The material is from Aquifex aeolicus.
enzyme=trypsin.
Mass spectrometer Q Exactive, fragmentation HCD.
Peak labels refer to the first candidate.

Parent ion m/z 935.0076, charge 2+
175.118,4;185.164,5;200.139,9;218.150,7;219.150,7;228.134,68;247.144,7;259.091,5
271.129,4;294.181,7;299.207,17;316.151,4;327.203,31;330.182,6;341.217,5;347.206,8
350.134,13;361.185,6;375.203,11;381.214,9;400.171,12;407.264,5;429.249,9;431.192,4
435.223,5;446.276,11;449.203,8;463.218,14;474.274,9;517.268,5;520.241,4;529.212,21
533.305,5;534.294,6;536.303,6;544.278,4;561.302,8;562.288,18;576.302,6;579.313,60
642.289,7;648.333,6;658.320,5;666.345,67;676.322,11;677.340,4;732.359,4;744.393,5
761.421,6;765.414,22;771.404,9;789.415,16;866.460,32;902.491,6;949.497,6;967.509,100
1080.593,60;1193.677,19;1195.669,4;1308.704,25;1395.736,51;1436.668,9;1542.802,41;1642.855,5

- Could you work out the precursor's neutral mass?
  The m/z less the proton mass (1.00728), all multiplied by 2, is 1868.001 Da.

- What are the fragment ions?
  y2 at 218.15, y3 at 381.21, y5 at 579.31, y6 at 666.35, y7 at 765.41, y8 at 866.46, y9 at 967.51, y10 at 1080.59, y11 at 1193.68, y12 at 1308.70, y13 at 1395.74, y14 at 1542.80, b3 at 228.13, b4 at 327.20, b5 at 474.27, b6 at 561.30, b8 at 789.42, b9 at 902.49, y5-NH3 at 562.29, y6-H2O at 648.33, y9-H2O at 949.50, b7-H2O at 658.32, b8-H2O at 771.40, a3 at 200.14, a4 at 299.21, a5 at 446.28, a6 at 533.31, a8 at 761.42, int. VF-CO at 219.15, int. VF at 247.14, int. SDL at 316.15, int. FSD at 350.13, int. VFSD at 449.20, int. FSDL at 463.22

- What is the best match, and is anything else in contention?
  GGIVFSDLITTVSPTYAK (confident)

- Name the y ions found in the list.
  y2, y3, y5, y6, y7, y8, y9, y10, y11, y12, y13 and y14.

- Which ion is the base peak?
  It is y9 at m/z 967.509: the last 9 residues (TTVSPTYAK), charge 1+.